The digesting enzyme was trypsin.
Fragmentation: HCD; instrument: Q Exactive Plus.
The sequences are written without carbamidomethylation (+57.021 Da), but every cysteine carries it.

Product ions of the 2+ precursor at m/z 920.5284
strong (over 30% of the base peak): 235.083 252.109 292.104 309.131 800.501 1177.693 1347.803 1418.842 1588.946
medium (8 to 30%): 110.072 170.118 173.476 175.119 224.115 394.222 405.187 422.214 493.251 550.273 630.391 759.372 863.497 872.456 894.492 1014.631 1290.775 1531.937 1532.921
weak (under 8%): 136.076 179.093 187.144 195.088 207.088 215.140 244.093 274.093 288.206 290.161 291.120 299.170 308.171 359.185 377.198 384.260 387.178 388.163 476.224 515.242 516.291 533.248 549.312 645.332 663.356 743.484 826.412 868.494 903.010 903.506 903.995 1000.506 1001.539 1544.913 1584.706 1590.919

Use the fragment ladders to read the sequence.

For the precursor at m/z 920.5284 in charge state 2+, the neutral mass is 1839.042 Da.

y-ion ladder, read starting at the C-terminus, from H2O plus a proton (19.018):
y1 175.119: +156.101 = R
y2 288.206: +113.087 = L/I
y? 630.391: +342.185 = possibly R + W (order not shown)
y? 743.484: +113.093 = L/I
y? 800.501: +57.017 = G
y? 1014.631: +214.130 = possibly L/I + T (order not shown)
y? 1177.693: +163.062 = Y
y? 1290.775: +113.082 = L/I
y? 1347.803: +57.028 = G
y? 1418.842: +71.039 = A
y? 1531.937: +113.095 = L/I
y? 1588.946: +57.009 = G
The last y ion falls 251.10 short of MH+, which corresponds to possibly H + N (order not shown)

b ions, from the N-terminus, starting at a proton (1.007):
b2 252.109: +251.102 = possibly H + N (order not shown)
b3 309.131: +57.022 = G
b4 422.214: +113.083 = L/I
b5 493.251: +71.037 = A
b6 550.273: +57.022 = G
b7 663.356: +113.083 = L/I
b8 826.412: +163.056 = Y

Putting the steps together: <251.102>GLAGLY<214.130>GL<342.185>LR. This is not a full sequence. I and L are not distinguished.

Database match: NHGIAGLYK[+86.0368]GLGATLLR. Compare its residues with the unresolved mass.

251.102 = NH (calculated 251.102)
214.130 = K[+86.0368] (calculated 214.132)
342.185 = GATL (calculated 342.190)
Whole peptide: calculated 1839.037 Da, measured 1839.042.

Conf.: 90%
Ion assignments: y1 = 175.119; y2 = 288.206; y6 = 630.391; y7 = 743.484; y8 = 800.501; y9 = 1014.631; y10 = 1177.693; y11 = 1290.775; y12 = 1347.803; y13 = 1418.842; y14 = 1531.937; y15 = 1588.946; y16 2+ = 863.497; b2 = 252.109; b3 = 309.131; b4 = 422.214; b5 = 493.251; b6 = 550.273; b7 = 663.356; b8 = 826.412; y3-NH3 = 384.260; b2-NH3 = 235.083; b3-H2O = 291.120; b3-NH3 = 292.104; b4-NH3 = 405.187; b5-NH3 = 476.224; b6-NH3 = 533.248; a2 = 224.115; a4 = 394.222; TL-CO internal = 187.144; HG internal = 195.088; TL internal = 215.140; GIAG internal = 299.170; HGI internal = 308.171; immonium H = 110.072; immonium Y = 136.076